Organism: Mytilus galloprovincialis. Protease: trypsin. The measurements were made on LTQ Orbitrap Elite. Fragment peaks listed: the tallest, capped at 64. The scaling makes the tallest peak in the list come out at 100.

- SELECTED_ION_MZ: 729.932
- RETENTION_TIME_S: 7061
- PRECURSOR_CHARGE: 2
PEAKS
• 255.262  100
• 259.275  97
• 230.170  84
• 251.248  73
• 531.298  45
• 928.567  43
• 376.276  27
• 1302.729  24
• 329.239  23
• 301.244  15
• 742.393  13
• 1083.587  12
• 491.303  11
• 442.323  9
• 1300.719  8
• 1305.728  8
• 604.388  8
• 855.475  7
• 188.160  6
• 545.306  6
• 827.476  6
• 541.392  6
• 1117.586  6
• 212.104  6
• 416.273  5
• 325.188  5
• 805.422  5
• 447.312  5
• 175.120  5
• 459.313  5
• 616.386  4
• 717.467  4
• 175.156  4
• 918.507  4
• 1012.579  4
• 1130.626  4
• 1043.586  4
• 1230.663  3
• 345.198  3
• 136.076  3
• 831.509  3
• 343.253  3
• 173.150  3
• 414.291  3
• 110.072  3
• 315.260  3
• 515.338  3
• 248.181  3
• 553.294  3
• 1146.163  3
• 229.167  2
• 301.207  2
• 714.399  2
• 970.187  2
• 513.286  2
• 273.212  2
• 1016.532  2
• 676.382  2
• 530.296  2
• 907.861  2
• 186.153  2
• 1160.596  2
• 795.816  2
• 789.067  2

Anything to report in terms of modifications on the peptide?
Yes. Reportable: a TMT 6/10/11-plex tag on the N-terminus and a TMT 6/10/11-plex tag on K9.

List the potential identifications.
(+229.16)-VSDPNILDK(+229.16) [secure, 99%]

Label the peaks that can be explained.
230.170: whole tag, 301.244: a1, 325.188: PNI internal, 329.239: b1, 376.276: y1, 416.273: b2, 491.303: y2, 513.286: b3-H2O, 531.298: b3, 553.294: PNILD internal, 604.388: y3, 714.399: a5, 717.467: y4, 742.393: b5, 831.509: y5, 855.475: b6, 928.567: y6, 1043.586: y7, 1083.587: b8, 1130.626: y8

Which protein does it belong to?
Tumor necrosis factor ligand superfamily member 10 (MGAL_10B073140, A0A8B6DWZ2), residues 282 to 290.

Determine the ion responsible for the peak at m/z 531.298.
m/z 531.298 corresponds to b3, i.e. the first 3 residues (VSD), charge 1+.

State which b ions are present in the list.
b1, b2, b3, b5, b6 and b8.